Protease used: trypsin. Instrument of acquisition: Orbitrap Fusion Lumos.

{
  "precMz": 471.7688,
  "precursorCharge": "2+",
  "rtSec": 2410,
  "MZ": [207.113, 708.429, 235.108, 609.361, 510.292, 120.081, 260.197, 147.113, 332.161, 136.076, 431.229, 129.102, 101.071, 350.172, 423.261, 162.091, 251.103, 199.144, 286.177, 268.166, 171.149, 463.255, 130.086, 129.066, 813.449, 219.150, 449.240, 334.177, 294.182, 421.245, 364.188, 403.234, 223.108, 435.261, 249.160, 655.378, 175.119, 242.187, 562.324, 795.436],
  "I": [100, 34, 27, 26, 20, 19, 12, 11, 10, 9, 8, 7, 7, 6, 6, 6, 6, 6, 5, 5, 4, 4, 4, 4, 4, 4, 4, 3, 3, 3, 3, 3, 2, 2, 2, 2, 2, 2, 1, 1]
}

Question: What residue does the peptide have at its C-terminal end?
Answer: Residue: lysine (K).

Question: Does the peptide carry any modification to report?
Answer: None to report.

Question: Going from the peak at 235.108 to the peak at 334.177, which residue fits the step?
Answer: That is a gap of 99.069, so it matches valine (V) (residue mass 99.068).

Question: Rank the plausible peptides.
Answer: SFVVSYIK
Confidence: 99%
Alternatives: -

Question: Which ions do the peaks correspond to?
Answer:
ion	m/z
imm(F)	120.08
y1-H2O	129.10
y1-NH3	130.09
imm(Y)	136.08
y1	147.11
internal VV-CO	171.15
internal VV	199.14
a2	207.11
internal SY-CO	223.11
b2	235.11
y2-H2O	242.19
internal SY	251.10
y2	260.20
internal VVS-H2O	268.17
internal VVS	286.18
internal VSY-H2O	332.16
b3	334.18
internal VSY	350.17
internal SYI	364.19
y3	423.26
internal VVSY	449.24
parent-NH3 2+	463.26
y4	510.29
y5	609.36
y6	708.43